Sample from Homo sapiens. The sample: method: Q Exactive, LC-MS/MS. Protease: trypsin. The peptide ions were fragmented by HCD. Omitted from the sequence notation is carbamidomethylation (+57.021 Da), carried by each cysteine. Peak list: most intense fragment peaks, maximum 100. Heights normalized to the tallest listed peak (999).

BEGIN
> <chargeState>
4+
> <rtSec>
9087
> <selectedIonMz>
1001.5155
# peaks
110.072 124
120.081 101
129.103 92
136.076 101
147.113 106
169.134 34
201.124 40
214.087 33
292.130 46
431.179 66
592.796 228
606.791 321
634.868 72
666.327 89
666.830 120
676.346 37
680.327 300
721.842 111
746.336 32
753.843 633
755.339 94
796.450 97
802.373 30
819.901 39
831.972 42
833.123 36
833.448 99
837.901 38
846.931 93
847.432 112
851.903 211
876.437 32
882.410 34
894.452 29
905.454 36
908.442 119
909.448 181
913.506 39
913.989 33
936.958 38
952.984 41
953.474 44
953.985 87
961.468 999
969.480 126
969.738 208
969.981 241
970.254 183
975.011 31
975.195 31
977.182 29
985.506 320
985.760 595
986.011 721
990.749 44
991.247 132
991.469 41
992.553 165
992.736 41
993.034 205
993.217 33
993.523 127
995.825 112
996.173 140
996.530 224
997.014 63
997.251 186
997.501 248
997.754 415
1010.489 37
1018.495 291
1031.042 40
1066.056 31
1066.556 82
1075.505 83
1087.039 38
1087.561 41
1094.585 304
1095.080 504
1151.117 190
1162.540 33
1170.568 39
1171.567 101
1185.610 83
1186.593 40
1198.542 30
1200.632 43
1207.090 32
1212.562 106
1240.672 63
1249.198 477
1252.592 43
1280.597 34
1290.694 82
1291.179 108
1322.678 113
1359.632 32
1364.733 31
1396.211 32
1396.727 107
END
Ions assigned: 110.07 Imm-H; 120.08 Imm-F; 129.10 y1-18; 136.08 Imm-Y; 147.11 y1; 292.13 b2; 606.79 b10^2; 634.87 y11^2; 676.35 b5; 680.33 b11^2; 753.84 b12^2; 796.45 y14^2; 802.37 b13^2; 831.97 y15^2; 833.12 y23^3; 851.90 b14^2; 908.44 b15^2; 913.51 y16^2; 936.96 b16^2; 985.51 p-64^4; 985.76 p-64^4+i; 986.01 p-64^4+2i; 992.55 y18^2; 997.01 p-18^4; 997.25 p-17^4; 997.50 p-17^4+i; 997.75 p-17^4+2i; 1010.49 b17^2; 1018.50 b8; 1066.06 y19^2; 1075.51 b9; 1094.59 y20^2; 1095.08 y20^2+i; 1151.12 y21^2; 1162.54 b20-17^2; 1200.63 y22^2; 1212.56 b10; 1240.67 y23-17^2; 1249.20 y23^2; 1290.69 y24-64^2; 1322.68 y24^2; 1359.63 b11; 1396.21 y25^2
Best candidate: YQRVELNDGHFM[+15.9949]PVLGFGTYAPPEVPRNRAVEVTK
Posterior probability: 0.99
Theoretical neutral mass: 4002.0210 Da; Precursor error: +3.0 ppm; Share of listed intensity explained: 58%; Bonds covered: 17 of 34; Residues the ladder does not order: Y1-Q2, R3-E5, L6-D8, G18-T19, P22-E24, V25-T34